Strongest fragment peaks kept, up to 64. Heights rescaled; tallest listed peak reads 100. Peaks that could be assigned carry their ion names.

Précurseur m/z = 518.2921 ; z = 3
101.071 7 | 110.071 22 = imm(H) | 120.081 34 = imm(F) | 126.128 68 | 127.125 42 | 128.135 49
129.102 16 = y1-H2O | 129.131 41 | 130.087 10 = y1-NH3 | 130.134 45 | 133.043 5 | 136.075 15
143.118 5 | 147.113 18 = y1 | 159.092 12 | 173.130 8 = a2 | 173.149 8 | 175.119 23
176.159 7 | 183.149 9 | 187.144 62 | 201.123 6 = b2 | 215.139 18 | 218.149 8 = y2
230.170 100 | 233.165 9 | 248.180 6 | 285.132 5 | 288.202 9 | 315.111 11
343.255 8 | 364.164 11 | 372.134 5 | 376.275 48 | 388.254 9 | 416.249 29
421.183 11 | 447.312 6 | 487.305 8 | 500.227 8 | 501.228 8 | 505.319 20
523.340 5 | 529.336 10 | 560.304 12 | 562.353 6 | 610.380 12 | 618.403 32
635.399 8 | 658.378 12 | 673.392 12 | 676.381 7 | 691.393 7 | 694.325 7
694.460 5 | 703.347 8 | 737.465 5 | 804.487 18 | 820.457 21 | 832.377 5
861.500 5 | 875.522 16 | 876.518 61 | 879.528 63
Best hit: LSVHFHPSVALFAK
P(correct): 0.60

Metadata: Source species: Homo sapiens. Sample details: extract: immunoprecipitate, in-gel digest. Peptides were produced with trypsin as the protease. Precursors were fragmented using HCD; instrument: Q Exactive.